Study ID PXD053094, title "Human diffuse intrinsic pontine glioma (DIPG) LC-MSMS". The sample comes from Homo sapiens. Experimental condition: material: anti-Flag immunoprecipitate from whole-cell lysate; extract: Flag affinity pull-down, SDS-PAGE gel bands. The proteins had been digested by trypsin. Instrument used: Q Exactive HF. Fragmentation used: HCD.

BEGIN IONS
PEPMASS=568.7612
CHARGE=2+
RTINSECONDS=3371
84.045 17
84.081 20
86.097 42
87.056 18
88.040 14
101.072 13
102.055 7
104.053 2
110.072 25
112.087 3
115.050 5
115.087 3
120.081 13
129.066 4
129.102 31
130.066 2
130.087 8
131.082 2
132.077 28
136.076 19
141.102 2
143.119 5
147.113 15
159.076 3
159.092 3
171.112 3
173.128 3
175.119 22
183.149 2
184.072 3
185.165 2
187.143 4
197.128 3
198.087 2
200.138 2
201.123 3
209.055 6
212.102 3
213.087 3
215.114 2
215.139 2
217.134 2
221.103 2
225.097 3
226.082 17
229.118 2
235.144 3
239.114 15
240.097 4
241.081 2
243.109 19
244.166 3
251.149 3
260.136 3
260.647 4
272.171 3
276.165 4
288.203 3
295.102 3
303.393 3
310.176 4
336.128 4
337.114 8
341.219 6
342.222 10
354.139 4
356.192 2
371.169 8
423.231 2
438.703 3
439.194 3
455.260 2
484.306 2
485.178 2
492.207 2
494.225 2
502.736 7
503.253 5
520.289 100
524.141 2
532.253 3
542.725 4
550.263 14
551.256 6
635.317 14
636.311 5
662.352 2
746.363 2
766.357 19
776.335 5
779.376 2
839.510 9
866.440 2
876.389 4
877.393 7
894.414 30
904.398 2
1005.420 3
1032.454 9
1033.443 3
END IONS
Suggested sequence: NQQMDPFTR
Probability correct: 0.99
Mods: none
Chemical formula: C47H73N15O16S
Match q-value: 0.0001
Source protein: RNA polymerase-associated protein RTF1 homolog (RTF1, Q92541)
Species: Homo sapiens
Peak labels:
- 520.289: y_4
- 894.414: y_7
- 175.119: y_1
- 243.109: b_2
- 766.357: y_6
- 87.056: a_1
- 226.082: b_2-NH3
- 84.045: immonium Q-NH3
- 88.040: immonium D
- 635.317: y_5
- 120.081: immonium F
- 101.072: immonium Q
- 371.169: b_3
- 877.393: y_7-NH3
- 502.736: y_8-H2O^2+
- 276.165: y_2
- 354.139: b_3-NH3
- 260.647: y_4^2+
- 439.194: y_7-NH3^2+
- 438.703: y_7-H2O^2+
- 225.097: b_2-H2O
- 112.087: immonium R-NH3
- 485.178: b_4-NH3
- 104.053: immonium M
- 423.231: y_3
- 215.114: a_2